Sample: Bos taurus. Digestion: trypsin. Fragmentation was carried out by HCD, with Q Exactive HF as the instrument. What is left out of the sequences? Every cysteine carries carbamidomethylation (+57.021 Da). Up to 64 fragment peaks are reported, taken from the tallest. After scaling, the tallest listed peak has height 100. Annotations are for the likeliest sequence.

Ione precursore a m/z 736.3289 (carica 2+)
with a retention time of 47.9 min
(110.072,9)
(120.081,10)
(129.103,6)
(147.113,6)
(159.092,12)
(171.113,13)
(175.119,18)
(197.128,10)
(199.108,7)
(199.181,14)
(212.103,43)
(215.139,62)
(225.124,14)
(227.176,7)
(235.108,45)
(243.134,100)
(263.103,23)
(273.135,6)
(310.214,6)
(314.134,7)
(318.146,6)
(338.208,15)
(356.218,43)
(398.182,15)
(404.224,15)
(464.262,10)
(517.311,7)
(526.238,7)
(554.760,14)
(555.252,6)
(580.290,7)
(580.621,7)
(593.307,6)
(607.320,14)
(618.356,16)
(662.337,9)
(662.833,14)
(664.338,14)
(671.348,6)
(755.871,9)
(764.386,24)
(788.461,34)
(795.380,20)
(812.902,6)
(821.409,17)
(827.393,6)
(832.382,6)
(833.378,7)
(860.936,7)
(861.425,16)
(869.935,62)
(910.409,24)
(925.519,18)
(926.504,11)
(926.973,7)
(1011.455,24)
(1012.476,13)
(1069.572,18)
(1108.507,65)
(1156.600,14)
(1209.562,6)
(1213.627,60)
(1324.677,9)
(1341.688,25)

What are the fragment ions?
{"175.119": "y1", "464.262": "y4", "593.307": "y5", "664.338": "y6", "795.380": "y7", "910.409": "y8", "1011.455": "y9", "1108.507": "y10", "554.760": "y10 2+", "1209.562": "y11", "263.103": "b2", "235.108": "a2", "314.134": "int. PTD", "120.081": "F immonium"}

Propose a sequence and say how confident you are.
1. DFTPTDMAEFAAR (almost certain, 99%)
Probably co-isolated: ELLLPNWQGSGSHGLTITQR [z=3] - b2 243.134, b3 356.218, y3 404.224, y4 517.311, y5 618.356, y7 788.461, y8 925.519, y10 1069.572, y11 1156.600, y12 1213.627, y13 1341.688